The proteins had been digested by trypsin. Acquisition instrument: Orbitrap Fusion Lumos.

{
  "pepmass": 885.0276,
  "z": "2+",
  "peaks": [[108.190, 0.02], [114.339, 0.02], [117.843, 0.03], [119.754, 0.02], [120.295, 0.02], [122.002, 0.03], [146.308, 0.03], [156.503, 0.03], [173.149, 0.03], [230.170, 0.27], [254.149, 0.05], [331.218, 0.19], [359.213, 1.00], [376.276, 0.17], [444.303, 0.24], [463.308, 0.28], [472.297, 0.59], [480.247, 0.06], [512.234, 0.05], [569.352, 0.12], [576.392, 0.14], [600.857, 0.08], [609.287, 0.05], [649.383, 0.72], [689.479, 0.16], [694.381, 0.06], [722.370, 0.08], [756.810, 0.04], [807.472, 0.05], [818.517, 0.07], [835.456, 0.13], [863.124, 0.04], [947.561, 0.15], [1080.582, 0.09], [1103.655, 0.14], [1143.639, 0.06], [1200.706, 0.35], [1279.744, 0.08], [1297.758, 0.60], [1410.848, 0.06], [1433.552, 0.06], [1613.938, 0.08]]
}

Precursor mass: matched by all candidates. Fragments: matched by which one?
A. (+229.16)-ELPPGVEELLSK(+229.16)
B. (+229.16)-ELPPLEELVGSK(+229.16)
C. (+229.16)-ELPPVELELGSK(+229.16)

(+229.16)-ELPPGVEELLSK(+229.16), candidate A.

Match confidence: 99%
What each peak is: 376.276 (y1), 463.308 (y2), 576.392 (y3), 689.479 (y4), 818.517 (y5), 947.561 (y6), 1103.655 (y8), 1200.706 (y9), 600.857 (y9++), 1297.758 (y10), 649.383 (y10++), 1410.848 (y11), 359.213 (b1), 472.297 (b2), 569.352 (b3), 1080.582 (b8), 1279.744 (y10-H2O), 331.218 (a1), 444.303 (a2), 254.149 (int. PGV), 480.247 (int. PPGVE), 512.234 (int. PGVEE), 609.287 (int. PPGVEE), 230.170 (intact tag)